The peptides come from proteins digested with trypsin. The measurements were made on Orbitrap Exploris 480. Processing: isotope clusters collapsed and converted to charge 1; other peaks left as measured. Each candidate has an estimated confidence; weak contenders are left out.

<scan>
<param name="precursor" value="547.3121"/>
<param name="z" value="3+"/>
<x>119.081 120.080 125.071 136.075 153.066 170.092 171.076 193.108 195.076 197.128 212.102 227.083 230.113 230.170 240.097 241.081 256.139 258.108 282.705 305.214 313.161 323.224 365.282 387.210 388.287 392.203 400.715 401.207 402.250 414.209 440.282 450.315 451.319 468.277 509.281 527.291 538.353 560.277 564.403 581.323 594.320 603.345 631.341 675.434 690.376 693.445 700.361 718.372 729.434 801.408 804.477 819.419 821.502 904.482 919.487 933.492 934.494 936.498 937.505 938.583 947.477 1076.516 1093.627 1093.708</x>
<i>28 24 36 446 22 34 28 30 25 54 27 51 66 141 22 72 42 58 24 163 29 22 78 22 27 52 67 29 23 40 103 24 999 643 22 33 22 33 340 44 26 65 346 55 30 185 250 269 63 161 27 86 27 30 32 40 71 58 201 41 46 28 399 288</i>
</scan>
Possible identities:
- [TMTpro]-YYSTQEIK[TMTpro] (0.99)
Modified residues: a TMTpro tag on the N-terminus and a TMTpro tag on K8 | Intensity explained: 66% | Bonds covered: 7 of 7 | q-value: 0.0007 | Order taken from the database: none
Peak labels:
imm. Y	136.08
int(TQ-H2O)	212.10
int(TQ)	230.11
int(QE-H2O)	240.10
int(QE)	258.11
y2++	282.71
tag ion	305.21
y4-H2O++	402.25
a1	440.28
y1	451.32
b1	468.28
y2	564.40
a2	603.35
b2	631.34
y3-H2O	675.43
a3	690.38
y3	693.45
b3-H2O	700.36
b3	718.37
b4-H2O	801.41
y4-NH3	804.48
b4	819.42
y4	821.50
a5	919.49
b5	947.48
b6	1076.52